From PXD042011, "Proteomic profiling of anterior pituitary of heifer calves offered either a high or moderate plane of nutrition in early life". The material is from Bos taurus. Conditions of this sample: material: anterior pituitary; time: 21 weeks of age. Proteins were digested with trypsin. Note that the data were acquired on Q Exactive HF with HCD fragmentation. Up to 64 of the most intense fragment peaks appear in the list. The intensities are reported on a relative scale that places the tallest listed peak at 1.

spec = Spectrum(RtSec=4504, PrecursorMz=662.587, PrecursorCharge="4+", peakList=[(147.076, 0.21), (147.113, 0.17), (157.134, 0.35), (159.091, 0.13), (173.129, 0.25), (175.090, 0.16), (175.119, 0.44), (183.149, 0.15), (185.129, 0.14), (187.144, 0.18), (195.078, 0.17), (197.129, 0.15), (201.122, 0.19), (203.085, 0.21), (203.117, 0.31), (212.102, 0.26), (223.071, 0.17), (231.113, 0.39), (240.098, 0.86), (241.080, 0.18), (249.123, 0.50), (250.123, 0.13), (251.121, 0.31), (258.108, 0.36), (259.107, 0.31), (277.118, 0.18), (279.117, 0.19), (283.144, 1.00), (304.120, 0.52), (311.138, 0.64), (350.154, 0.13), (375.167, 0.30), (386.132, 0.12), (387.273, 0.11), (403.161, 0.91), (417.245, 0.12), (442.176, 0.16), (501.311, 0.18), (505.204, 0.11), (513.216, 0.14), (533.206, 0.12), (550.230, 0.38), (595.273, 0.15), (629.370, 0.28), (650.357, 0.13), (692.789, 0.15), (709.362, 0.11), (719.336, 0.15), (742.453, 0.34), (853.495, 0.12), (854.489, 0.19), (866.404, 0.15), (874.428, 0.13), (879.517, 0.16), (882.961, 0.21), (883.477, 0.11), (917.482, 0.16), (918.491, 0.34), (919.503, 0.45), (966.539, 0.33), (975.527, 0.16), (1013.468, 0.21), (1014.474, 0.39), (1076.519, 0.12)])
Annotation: y1 +R = 175.12 | y3 +LV = 387.27 | y4 +N = 501.31 | y5 +Q = 629.37 | y6 +L = 742.45 | y7 +H = 879.52 | y8 +S = 966.54 | y15^2 = 882.96 | y17^3 +AI = 650.36 | b2 +EQ = 258.11 | b2-H2O = 240.10 | b2-NH3 = 241.08 | b3-H2O = 403.16 | b4-H2O = 550.23 | FMA internal = 350.15 | YFM internal = 442.18 | YFMA internal = 513.22
Call: EQYFMAIADKDQQLSHLQNLVR - very likely, 90%
Modified residues: none
Calculated monoisotopic mass: 2646.3224 Da
Share of listed intensity explained: 32%
Protein: Golgin B1 (GOLGB1, A0AAA9SMB5)
Organism: Bos taurus
Observed mass: 2646.319 Da
Order not fixed by the main ion series: E1-Q2, Y3-M5, A6-I7, A8-L14, L20-V21